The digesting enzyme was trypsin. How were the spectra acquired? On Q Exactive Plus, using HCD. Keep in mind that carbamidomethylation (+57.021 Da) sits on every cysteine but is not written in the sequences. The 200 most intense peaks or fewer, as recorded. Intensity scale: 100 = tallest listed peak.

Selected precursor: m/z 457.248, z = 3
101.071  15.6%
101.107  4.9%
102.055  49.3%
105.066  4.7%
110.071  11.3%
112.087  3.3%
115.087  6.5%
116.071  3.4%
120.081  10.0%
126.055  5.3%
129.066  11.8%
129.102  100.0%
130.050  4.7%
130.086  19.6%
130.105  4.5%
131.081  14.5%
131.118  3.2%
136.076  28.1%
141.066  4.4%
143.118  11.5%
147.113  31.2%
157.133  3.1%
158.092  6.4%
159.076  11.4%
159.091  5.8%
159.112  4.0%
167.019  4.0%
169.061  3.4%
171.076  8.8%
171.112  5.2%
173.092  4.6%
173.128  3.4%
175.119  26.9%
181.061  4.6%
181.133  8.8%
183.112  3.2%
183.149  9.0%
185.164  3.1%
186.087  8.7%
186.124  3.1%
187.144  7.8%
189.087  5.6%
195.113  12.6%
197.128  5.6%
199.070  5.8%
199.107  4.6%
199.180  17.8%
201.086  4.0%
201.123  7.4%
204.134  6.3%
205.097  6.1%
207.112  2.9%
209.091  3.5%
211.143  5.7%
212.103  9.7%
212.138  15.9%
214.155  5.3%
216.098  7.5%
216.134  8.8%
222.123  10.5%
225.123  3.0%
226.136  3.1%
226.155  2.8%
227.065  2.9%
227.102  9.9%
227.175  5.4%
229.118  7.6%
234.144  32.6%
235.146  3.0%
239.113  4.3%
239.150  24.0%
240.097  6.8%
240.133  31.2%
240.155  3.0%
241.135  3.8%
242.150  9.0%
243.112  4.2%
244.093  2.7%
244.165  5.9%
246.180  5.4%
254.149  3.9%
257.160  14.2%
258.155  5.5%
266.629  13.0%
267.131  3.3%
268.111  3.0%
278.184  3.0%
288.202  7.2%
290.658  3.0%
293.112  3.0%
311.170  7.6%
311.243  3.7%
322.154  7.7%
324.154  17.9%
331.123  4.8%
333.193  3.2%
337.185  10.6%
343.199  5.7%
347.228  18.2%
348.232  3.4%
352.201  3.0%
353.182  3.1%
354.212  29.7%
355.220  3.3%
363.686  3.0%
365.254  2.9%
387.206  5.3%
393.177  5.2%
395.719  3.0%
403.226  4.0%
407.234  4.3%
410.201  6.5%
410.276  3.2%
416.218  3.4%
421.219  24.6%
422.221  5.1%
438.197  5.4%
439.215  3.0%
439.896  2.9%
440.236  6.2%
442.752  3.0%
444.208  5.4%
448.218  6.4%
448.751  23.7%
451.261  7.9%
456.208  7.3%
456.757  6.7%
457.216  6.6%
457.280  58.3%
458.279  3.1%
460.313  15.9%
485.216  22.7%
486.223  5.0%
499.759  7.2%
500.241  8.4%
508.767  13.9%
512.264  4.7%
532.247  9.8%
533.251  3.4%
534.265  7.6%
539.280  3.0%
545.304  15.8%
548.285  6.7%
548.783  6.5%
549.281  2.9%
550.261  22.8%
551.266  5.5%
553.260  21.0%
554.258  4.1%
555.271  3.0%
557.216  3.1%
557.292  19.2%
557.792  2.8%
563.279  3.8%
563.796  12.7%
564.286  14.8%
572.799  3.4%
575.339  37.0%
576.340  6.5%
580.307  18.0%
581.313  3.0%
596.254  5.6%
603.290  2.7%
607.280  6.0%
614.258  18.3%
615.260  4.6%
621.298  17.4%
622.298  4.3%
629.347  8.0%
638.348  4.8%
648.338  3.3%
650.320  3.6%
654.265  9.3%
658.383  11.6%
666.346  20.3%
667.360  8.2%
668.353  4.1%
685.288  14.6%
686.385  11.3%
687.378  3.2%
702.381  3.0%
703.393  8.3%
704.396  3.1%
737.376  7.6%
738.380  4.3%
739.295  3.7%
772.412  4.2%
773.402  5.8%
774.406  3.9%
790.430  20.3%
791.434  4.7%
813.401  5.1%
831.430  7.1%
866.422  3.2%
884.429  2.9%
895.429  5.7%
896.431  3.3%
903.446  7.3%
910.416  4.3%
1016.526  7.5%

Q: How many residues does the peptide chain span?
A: It has 12 residues.

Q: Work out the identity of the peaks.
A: 147.113 -> y1 +K | 234.144 -> y2 +S | 347.228 -> y3 +L | 460.313 -> y4 +L | 575.339 -> y5 +D | 703.393 -> y6 +Q | 352.201 -> y6²⁺ | 790.430 -> y7 +S | 395.719 -> y7²⁺ | 1016.526 -> y9 +PE | 508.767 -> y9²⁺ | 557.292 -> y10²⁺ +P | 257.160 -> b2 +KQ | 354.212 -> b3 +P | 451.261 -> b4 +P | 226.136 -> b4²⁺ | 580.307 -> b5 +E | 290.658 -> b5²⁺ | 910.416 -> b8 +SQD | 129.102 -> y1-H2O | 130.086 -> y1-NH3 | 216.134 -> y2-H2O | 343.199 -> y6-H2O²⁺ | 772.412 -> y7-H2O | 773.402 -> y7-NH3 | 387.206 -> y7-NH3²⁺ | 499.759 -> y9-H2O²⁺ | 548.285 -> y10-H2O²⁺ | 239.150 -> b2-H2O | 240.133 -> b2-NH3 | 120.081 -> b2-H2O²⁺ | 337.185 -> b3-NH3 | 563.279 -> b5-NH3 | 650.320 -> b6-NH3 | 101.107 -> a1 | 324.154 -> int PPE | 331.123 -> int SQD | 444.208 -> int SQDL | 557.216 -> int PESQD | 101.071 -> immonium Q | 102.055 -> immonium E | 130.105 -> y1-H2O iso1 | 235.146 -> y2 iso1 | 240.155 -> b2-H2O iso1 | 241.135 -> b2-NH3 iso1 | 348.232 -> y3 iso1 | 548.783 -> y10-H2O²⁺ iso1 | 549.281 -> y10-H2O²⁺ iso2 | 557.792 -> y10²⁺ iso1 | 576.340 -> y5 iso1 | 581.313 -> b5 iso1 | 704.396 -> y6 iso1 | 774.406 -> y7-NH3 iso1 | 791.434 -> y7 iso1

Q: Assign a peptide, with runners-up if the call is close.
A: KQPPESQDLLSK
ID confidence: 99%

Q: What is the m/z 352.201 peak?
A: That's y6²⁺ at m/z 352.201, in other words the last 6 residues (QDLLSK), charge 2+.